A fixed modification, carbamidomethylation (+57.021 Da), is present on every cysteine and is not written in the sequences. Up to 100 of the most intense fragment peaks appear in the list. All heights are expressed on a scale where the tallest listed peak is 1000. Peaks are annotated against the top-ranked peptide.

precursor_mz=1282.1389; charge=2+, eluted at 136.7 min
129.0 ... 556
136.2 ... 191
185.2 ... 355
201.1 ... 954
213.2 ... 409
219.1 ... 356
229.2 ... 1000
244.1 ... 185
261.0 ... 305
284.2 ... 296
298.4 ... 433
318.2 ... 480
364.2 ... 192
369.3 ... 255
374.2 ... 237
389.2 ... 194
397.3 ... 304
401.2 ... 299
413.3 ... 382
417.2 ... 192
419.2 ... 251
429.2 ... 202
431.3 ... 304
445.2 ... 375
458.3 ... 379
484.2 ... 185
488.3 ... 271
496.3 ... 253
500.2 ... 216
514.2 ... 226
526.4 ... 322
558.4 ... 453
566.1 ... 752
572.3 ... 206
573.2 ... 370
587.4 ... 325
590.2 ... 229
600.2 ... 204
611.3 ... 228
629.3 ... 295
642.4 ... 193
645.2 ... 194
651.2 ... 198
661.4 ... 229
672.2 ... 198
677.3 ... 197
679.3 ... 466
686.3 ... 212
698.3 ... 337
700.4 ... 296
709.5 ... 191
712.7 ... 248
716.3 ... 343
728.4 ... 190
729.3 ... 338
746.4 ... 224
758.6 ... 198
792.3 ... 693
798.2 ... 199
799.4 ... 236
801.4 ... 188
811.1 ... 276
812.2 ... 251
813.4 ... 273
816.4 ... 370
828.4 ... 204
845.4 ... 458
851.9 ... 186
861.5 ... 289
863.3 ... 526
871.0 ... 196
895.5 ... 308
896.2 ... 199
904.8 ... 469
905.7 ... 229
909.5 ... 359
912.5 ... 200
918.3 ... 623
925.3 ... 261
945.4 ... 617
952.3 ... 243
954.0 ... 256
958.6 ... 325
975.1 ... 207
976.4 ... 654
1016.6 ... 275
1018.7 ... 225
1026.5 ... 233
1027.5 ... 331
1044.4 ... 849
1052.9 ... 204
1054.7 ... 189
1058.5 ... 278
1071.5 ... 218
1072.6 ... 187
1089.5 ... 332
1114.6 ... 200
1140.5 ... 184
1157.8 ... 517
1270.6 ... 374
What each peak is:
mz,ion
219.1,y2+ +EA
318.2,y3+ +V
431.3,y4+ +I
728.4,y7+ +ILA
458.3,b4+
573.2,b5+ +D
816.4,b7+ +NE
945.4,b8+ +E
1044.4,b9+ +V
1157.8,b10+ +L
1270.6,b11+ +I
484.2,y5-H2O+
912.5,y9-H2O+
798.2,b7-H2O+
799.4,b7-NH3+
1026.5,b9-H2O+
1027.5,b9-NH3+
1140.5,b10-NH3+
1016.6,a9+
Best match: SEKIDNEEVLIM(ox)SESDILAIVEA
Est. probability: 0.99
Lower-ranked matches: n/a
PTMs: oxidation on M12
Calculated mass: 2562.2622 Da
Bond coverage: 11 of 22
Observed mass: 2562.263 Da
Residues the ladder does not order: S1-I4, N6-E7, M12-D16, I17-A19, E22-A23

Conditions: Organism: Salmonella phage SPN3US. Experimental condition: material: cells; medium: M9CA medium with glucose. The protease here was trypsin. Acquired on Orbitrap Fusion Lumos. Fragment masses are of low resolution, good to about 0.5 m/z.